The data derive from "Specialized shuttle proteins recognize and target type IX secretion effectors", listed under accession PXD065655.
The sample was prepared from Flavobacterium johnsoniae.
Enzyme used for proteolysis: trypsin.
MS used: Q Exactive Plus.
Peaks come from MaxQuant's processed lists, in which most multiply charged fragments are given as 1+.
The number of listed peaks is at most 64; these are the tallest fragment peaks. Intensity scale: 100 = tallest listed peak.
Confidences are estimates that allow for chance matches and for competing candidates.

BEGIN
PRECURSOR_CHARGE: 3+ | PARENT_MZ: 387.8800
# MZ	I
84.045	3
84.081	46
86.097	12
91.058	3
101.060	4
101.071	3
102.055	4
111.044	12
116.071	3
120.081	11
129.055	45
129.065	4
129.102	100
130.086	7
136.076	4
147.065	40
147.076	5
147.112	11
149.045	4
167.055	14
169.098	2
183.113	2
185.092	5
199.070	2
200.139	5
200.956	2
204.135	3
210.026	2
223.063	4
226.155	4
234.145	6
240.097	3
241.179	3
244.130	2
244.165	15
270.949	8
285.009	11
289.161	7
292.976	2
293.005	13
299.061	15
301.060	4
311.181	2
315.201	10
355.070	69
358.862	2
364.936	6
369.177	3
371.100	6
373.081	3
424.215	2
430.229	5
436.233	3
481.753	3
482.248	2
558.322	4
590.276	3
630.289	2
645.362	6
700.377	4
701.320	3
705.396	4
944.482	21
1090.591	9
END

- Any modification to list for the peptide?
  No, none to report.

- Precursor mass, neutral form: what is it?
  It comes to 1160.618 Da, via (m/z − 1.00728) × 3.

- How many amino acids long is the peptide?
  10 residues in total.

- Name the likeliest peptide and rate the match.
  AKEQFKDAPK (secure, 99%)

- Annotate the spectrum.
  {"147.112": "y1", "244.165": "y2", "315.201": "y3", "430.229": "y4", "558.322": "y5", "705.396": "y6", "481.753": "y8^2", "1090.591": "y9", "200.139": "b2", "424.215": "b7^2", "129.102": "y1-H2O", "130.086": "y1-NH3", "226.155": "y2-H2O", "944.482": "y8-H2O", "183.113": "b2-NH3", "84.045": "immonium E-H2O", "84.081": "immonium K-NH3", "101.071": "immonium Q", "102.055": "immonium E", "120.081": "immonium F"}

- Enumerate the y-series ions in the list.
  y1, y2, y3, y4, y5, y6, y8 and y9.

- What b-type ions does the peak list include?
  b2 and b7.

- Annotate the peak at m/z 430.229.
  At m/z 430.229: y4, corresponding to the last 4 residues (DAPK), charge 1+.

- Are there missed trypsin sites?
  n = 2; after K2 and K6.